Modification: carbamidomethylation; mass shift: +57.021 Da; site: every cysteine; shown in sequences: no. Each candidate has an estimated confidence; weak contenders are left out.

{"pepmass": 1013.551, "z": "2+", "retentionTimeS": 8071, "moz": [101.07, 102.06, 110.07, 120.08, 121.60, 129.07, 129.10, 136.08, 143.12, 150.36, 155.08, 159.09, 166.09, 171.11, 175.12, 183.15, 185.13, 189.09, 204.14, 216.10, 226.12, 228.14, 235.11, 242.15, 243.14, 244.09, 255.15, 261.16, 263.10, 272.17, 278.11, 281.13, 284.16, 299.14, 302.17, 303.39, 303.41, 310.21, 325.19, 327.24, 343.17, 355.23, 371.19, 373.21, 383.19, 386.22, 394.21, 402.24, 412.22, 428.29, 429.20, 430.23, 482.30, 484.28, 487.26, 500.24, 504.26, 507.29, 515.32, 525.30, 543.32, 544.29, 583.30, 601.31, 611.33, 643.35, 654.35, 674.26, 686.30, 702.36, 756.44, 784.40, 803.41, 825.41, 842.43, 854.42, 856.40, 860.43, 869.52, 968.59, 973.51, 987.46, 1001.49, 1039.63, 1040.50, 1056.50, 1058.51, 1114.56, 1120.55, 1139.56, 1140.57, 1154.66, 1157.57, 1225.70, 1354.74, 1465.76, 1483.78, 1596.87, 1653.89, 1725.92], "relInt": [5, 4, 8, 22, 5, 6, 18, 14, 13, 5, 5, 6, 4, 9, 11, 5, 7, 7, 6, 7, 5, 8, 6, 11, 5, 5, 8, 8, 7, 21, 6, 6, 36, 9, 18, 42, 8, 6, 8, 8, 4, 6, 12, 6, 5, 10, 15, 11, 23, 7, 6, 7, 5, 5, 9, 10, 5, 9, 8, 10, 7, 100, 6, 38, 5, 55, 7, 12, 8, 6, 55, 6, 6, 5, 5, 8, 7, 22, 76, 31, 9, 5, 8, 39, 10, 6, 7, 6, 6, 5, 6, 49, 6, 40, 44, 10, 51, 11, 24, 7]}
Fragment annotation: internal-AG-28 101.07, imm. E 102.06, internal-AG 129.07, internal-GL-28 143.12, internal-GL 171.11, y1 175.12, internal-IA 185.13, b2 189.09, internal-TN 216.10, internal-IAG 242.15, internal-LE 243.14, y2-17 255.15, y2 272.17, b3-18 284.16, b3 302.17, internal-IAGL 355.23, internal-AGLE 371.19, b4 373.21, y3 386.22, a5 402.24, b5-18 412.22, b5 430.23, y4 487.26, a6 515.32, b6-18 525.30, b6 543.32, y5 544.29, y6 643.35, b7-18 654.35, y7 756.44, b9-18 854.42, y8 869.52, y9 968.59, b10 987.46, y10 1039.63, b11-18 1040.50, b11 1058.51, b12-18 1139.56, b12-18+i 1140.57, y11 1154.66, b12 1157.57, y12 1225.70, y13 1354.74, y14-18 1465.76, y14 1483.78, y15 1596.87, y16 1653.89
Proposed sequence: STIAGLEEADAVLLVGTNPR [0.99]
Chemical formula: C87H148N24O31
Calculated mass: 2025.0742 Da
Cleavages seen: 18 of 19
Measured neutral mass: 2025.087 Da
Stretches of unproven order: S1-T2

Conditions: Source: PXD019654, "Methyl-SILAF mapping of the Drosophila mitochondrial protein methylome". The origin of the sample is Drosophila melanogaster. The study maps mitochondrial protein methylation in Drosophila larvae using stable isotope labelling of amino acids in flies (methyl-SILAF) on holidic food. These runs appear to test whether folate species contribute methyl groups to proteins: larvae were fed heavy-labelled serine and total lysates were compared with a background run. Enzyme: trypsin. The peptide ions were fragmented by HCD.